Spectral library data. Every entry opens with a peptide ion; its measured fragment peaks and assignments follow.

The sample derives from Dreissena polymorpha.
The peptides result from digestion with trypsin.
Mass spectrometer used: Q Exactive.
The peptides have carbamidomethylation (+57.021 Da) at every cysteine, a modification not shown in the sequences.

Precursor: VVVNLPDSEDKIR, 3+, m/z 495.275
110.072 41
120.081 51
127.086 17
129.102 100
130.065 20
130.086 22
132.080 17
136.075 35
147.113 43
158.092 11 y1-NH3
159.092 62
170.060 15
171.149 89 a2
173.128 12
175.119 63 y1
183.112 11
185.164 12
186.124 12
197.092 12
197.128 11
199.145 42 b2
199.180 88
200.139 34 y3-NH3(2+)
210.025 43
213.086 11
214.119 71
227.177 18
246.156 23
251.103 21
275.207 15
288.202 17 y2
306.686 12
313.187 10 VVN internal
333.191 11
359.240 34
377.146 21
416.296 17 y3
462.236 11
470.270 14
480.243 47 y8(2+)
487.298 23
490.233 14
506.238 10
518.255 9
536.781 10 y9(2+)
546.289 16
612.364 11
617.332 26
618.324 12
623.843 11
632.356 19
640.364 20
713.359 12
725.447 14
747.400 35 y6
753.444 25
763.398 30
764.427 87
765.282 27
780.420 12
805.253 17
862.434 25 y7
877.509 15
959.479 99 y8
Posterior probability: 99%

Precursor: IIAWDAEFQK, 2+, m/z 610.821
86.097 100 imm L/I
101.071 5 imm Q
102.055 4 imm E
104.053 4
110.071 10
120.081 21 imm F
127.086 8
129.066 4
129.102 26 y1-H2O
130.065 5
130.086 6 y1-NH3
132.080 2
133.043 2
136.076 20
143.117 2
147.113 11 y1
155.081 2
157.133 3 IA-CO internal
158.092 2
159.091 13 imm W
165.102 3
173.128 3
175.119 10
183.149 2
185.128 3 IA internal
187.087 4
187.144 4
193.096 4
199.180 63 a2
201.087 3 AE internal
201.123 5
215.137 4
226.117 3
227.175 28 b2
230.128 2 AW-CO internal
232.112 6
240.096 2
243.133 2
249.159 7
255.145 2
257.160 4 y2-H2O
258.121 4 AW internal
258.145 5 y2-NH3
272.170 8
275.171 5 y2
276.133 6 FQ internal
290.079 4
298.211 4 b3
316.114 6 DAE internal
355.069 6
356.070 8
373.150 6 AWD internal
422.239 14 y3
444.190 3 AWDA internal
518.766 4
551.279 4 y4
573.234 3
622.322 11 y5
737.344 11 y6
923.422 9 y7
963.435 5
994.460 21 y8
1036.528 11
1107.547 2 y9
Posterior probability: 99%

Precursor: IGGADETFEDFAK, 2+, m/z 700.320
101.071 21 GA-CO internal
102.055 9 imm E
110.072 12
120.081 41 imm F
127.086 11
129.066 19 GA internal
129.102 72 y1-H2O
130.086 25 y1-NH3
136.075 23
141.066 20
143.118 29 a2
147.113 47 y1
155.117 8
158.092 12
171.113 76 b2
175.119 20
183.113 19
183.149 16
186.087 29 GGA internal
187.072 12 AD internal
187.108 8
187.145 13
197.128 12
200.139 8 a3
218.150 31 y2
221.128 9 TF-CO internal
228.134 100 b3
244.094 22 GAD internal
245.076 29 DE internal
249.123 14 TF internal
260.197 8
263.101 9 DF internal
271.176 34 a4
277.117 11 FE internal
299.171 9 b4
301.114 40 GGAD internal
328.115 11 DET-H2O internal
346.124 13 DET internal
360.156 9
365.219 50 y3
368.192 8
392.145 20 FED internal
414.198 12 b5
430.160 10
475.181 12
480.246 52 y4
493.194 16 DETF internal
591.275 9 y5-H2O
609.288 48 y5
610.278 8
622.242 9
737.267 8
756.357 64 y6
857.404 80 y7
945.973 8
968.433 19 y8-H2O
986.446 38 y8
1083.456 8 y9-H2O
1101.473 53 y9
1172.512 11 y10
1185.677 12
1229.533 26 y11
1268.541 9 y12-H2O
1286.555 83 y12
Posterior probability: 99%

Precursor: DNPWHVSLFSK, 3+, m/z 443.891
97.040 4
98.024 4
110.071 55 imm H
120.081 53 imm F
124.039 6
125.034 4
125.071 32
129.102 46 y1-H2O
130.065 6
130.086 33 y1-NH3
136.076 4
138.066 4
142.061 5
143.045 29
147.113 41 y1
152.034 5
159.092 21 imm W
167.045 12
170.056 12
173.129 4 SL-CO internal
175.119 4
185.056 100
195.040 39
195.075 4
201.123 6 SL internal
202.082 28 a2
209.139 12 HV-CO internal
212.066 22 b2-H2O
213.050 39 b2-NH3
216.134 16 y2-H2O
230.077 31 b2
234.145 62 y2
235.107 5 FS internal
237.101 5
237.134 17 HV internal
246.180 5
256.144 35 PW-CO internal
282.181 5
284.138 25 PW internal
304.153 4
324.144 10 WH internal
344.149 5
348.190 5 SLF internal
363.204 4 y3-H2O
364.128 18
367.534 4 y9(3+)
381.212 40 y3
394.196 23
409.230 37 y7(2+)
421.197 24 PWH internal
437.248 5 HVSL internal
493.759 18 y8-NH3(2+)
494.294 14 y4
501.189 11
502.271 18 y8(2+)
520.261 4
550.798 15 y9(2+)
581.329 60 y5
584.318 6
653.345 3
680.398 38 y6
687.284 5
817.458 61 y7
1003.535 13 y8
Posterior probability: 99%